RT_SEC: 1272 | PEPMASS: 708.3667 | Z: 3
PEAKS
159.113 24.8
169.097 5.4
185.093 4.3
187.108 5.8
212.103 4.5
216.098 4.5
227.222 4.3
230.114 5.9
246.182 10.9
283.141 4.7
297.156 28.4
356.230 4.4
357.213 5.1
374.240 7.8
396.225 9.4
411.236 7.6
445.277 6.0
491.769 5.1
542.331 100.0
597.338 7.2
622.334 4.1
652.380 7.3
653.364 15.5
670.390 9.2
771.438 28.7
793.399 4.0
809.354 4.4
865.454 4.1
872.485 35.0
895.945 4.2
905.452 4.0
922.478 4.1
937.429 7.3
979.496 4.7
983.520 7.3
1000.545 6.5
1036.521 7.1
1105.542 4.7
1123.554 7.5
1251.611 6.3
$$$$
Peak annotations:
159.113 a2
169.097 b2-H2O
187.108 b2
212.103 int GGP
216.098 int SQ
230.114 int QT
246.182 y2
283.141 int PAGG
297.156 int QPA
356.230 y3-H2O
357.213 y3-NH3
374.240 y3
396.225 int PAQV
445.277 y4
491.769 y9-H2O++
542.331 y5
597.338 b7
653.364 y6-NH3
670.390 y6
771.438 y7
865.454 b11
872.485 y8
895.945 y21-H2O++
905.452 b12-NH3
922.478 b12
979.496 b13
983.520 y9-NH3
1000.545 y9
1036.521 b14
1105.542 b15-H2O
1123.554 b15
1251.611 b16
Match: SVKPAGGPGGGGGGSQTTQPAQVK (99%)
Mods: none | Elemental formula: C88H147N29O32 | Matched intensity: 90% | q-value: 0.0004 | Taxon: Danio rerio | Cleavage: one end was not made by the enzyme | Residues whose order the peaks leave open: S1-V2, K3-G7, P8-G11, V23-K24

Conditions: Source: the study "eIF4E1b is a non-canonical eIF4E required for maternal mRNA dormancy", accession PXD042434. Derived from Danio rerio. Digest: trypsin. Fragmentation type: HCD.